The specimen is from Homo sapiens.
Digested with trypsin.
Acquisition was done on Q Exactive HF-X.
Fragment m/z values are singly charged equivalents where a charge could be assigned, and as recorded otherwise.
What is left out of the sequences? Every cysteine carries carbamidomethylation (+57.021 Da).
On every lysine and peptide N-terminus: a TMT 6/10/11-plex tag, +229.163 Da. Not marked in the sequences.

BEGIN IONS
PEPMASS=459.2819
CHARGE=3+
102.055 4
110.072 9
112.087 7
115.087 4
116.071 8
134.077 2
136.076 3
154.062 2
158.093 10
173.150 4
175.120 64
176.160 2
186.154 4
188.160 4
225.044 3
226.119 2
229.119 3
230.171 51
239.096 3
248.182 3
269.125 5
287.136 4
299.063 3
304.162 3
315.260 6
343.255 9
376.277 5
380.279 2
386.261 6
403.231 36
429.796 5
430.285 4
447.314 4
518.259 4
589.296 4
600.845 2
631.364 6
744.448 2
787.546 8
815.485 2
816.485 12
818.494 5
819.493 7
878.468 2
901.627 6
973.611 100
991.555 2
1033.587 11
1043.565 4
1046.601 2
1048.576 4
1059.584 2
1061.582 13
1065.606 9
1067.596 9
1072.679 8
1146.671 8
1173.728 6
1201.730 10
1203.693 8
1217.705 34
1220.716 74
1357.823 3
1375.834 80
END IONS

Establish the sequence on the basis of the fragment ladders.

Precursor (3+) at m/z 459.2819: neutral mass 1374.824 Da.

y series, read from the C-terminus, beginning at water plus a proton (19.018):
y1 175.120: +156.102 = R
y2 304.162: +129.042 = E
y3 403.231: +99.069 = V
y4 518.259: +115.028 = D
y5 589.296: +71.037 = A
y7 1033.587: +444.291 = maybe K(+229.16) + S; order not shown
Last y ion to MH+: 342.24 = L/I with the terminal +229.16

b series | from N-terminus | start H+ (1.007):
b1 343.255: +342.248 = L/I with the terminal +229.16
b2 430.285: +87.030 = S
b3 787.546: +357.261 = K(+229.16)
b? 973.611: +186.065 = maybe W, or A + D, or E + G; order not shown
b? 1072.679: +99.068 = V
b? 1201.730: +129.051 = E
The gap from the last b ion to the whole peptide (MH+, less water) is 156.09, which corresponds to R

For the matched peptide, LSKADVER, the calculated mass is 1374.824 Da. Note that the steps do not separate L from I.

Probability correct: 0.99
Fragment ions: b5 (973.611) | parent (1375.834) | y1 (175.120) | whole tag (230.171) | y3 (403.231) | y7 (1033.587) | b7 (1201.730) | y1-NH3 (158.093) | b1 (343.255) | b3 (787.546) | b6 (1072.679) | imm(R-NH3) (112.087) | a1 (315.260) | a7 (1173.728) | SKAD internal (631.364) | b4++ (429.796) | imm(E) (102.055) | y2-NH3 (287.136) | y5 (589.296) | b2 (430.285) | y4 (518.259) | y2 (304.162)